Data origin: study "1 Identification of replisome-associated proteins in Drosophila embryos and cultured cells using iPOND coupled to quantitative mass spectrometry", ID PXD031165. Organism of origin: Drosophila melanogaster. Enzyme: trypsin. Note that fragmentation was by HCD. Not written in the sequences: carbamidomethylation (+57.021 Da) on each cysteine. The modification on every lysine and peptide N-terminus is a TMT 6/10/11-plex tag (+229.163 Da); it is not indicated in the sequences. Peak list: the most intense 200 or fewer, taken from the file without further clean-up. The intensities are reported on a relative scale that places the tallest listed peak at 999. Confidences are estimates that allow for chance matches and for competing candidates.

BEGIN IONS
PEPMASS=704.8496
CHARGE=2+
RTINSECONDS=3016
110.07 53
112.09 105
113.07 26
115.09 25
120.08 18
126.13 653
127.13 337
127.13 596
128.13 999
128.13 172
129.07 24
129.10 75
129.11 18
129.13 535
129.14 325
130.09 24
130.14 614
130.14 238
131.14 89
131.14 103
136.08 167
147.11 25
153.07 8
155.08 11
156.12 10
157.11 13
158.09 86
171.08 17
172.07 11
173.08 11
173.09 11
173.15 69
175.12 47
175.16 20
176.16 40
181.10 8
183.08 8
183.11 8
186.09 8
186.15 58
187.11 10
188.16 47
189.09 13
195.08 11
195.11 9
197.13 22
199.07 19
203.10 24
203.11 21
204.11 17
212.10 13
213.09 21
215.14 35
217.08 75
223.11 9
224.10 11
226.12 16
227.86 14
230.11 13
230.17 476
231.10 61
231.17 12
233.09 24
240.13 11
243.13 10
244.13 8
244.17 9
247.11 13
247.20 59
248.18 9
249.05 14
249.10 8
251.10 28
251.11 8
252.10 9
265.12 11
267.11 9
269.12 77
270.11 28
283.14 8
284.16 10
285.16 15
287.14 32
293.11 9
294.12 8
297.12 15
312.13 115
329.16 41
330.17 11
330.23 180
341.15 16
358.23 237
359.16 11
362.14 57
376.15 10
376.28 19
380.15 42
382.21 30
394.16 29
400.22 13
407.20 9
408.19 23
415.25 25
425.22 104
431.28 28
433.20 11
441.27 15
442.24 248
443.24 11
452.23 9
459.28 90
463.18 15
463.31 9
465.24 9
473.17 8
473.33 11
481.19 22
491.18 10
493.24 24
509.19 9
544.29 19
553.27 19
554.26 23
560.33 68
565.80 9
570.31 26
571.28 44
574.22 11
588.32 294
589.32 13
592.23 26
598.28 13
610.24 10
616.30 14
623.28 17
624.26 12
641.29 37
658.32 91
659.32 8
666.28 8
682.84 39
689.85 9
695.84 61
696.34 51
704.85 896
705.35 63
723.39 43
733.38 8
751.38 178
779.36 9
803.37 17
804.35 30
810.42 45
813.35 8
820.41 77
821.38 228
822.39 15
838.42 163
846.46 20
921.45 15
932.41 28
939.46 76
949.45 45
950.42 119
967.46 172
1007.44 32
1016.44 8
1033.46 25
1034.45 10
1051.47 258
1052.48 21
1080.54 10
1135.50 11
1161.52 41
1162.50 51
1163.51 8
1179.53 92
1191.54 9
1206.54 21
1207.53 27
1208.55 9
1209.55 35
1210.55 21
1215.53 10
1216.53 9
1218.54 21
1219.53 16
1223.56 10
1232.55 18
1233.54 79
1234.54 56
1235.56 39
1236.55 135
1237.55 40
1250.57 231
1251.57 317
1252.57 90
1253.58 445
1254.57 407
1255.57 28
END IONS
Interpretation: QTEYSEID(-h2o)GR, probable, 90%
Chemical formula: C57[13C]4H94N15[15N]O22
Mass error: +0.9 ppm
Share of listed intensity explained: 72%
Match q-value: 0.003
Organism: Drosophila melanogaster
Measured neutral mass: 1407.685 Da
Stretches of unproven order: D8-G9
Interpreted peaks: 128.13 [reporter], 704.85 [precursor++], 126.13 [reporter], 130.14 [reporter], 127.13 [reporter], 129.13 [reporter], 230.17 [tag ion], 127.13 [reporter], 129.14 [reporter], 588.32 [b3], 1051.47 [y9], 442.24 [y4], 130.14 [reporter], 358.23 [b1], 821.38 [y7], 330.23 [a1], 751.38 [b4], 128.13 [reporter], 967.46 [b6], 136.08 [immonium Y], 838.42 [b5], 950.42 [y8], 312.13 [y3-NH3], 112.09 [immonium R-NH3], 425.22 [y4-NH3], 131.14 [reporter], 658.32 [y6], 459.28 [b2], 131.14 [reporter], 158.09 [y1-NH3], 820.41 [b5-H2O], 939.46 [a6], 217.08 [SE internal], 560.33 [a3], 705.35 [precursor++ M+1], 695.84 [precursor-H2O++], 231.10 [TE internal], 362.14 [EYS-H2O internal], 175.12 [y1], 810.42 [a5], 949.45 [b6-H2O], 571.28 [y5], 723.39 [a4], 380.15 [EYS internal], 329.16 [y3], 641.29 [y6-NH3], 215.14 [EI-CO internal], 804.35 [y7-NH3], 394.16 [TEY internal], 431.28 [a2], 932.41 [y8-H2O], 251.10 [YS internal], 570.31 [b3-H2O], 1033.46 [y9-H2O], 233.09 [YS-H2O internal], 203.10 [TE-CO internal], 554.26 [y5-NH3], 481.19 [TEYS internal], 213.09 [TE-H2O internal], 1052.48 [y9 M+1], 553.27 [y5-H2O], 199.07 [SE-H2O internal], 129.11 [immonium R], 803.37 [y7-H2O], 441.27 [b2-H2O], 822.39 [y7 M+1], 189.09 [SE-CO internal], 589.32 [b3 M+1], 157.11 [y1-H2O], 231.17 [tag ion M+1], 330.17 [SEI internal], 443.24 [y4 M+1], 265.12 [EY-CO internal], 1034.45 [y9-NH3], 376.15 [TEY-H2O internal], 1080.54 [b7], 243.13 [EI internal], 223.11 [YS-CO internal], 293.11 [EY internal], 509.19 [EYSE internal], 659.32 [y6 M+1], 733.38 [b4-H2O]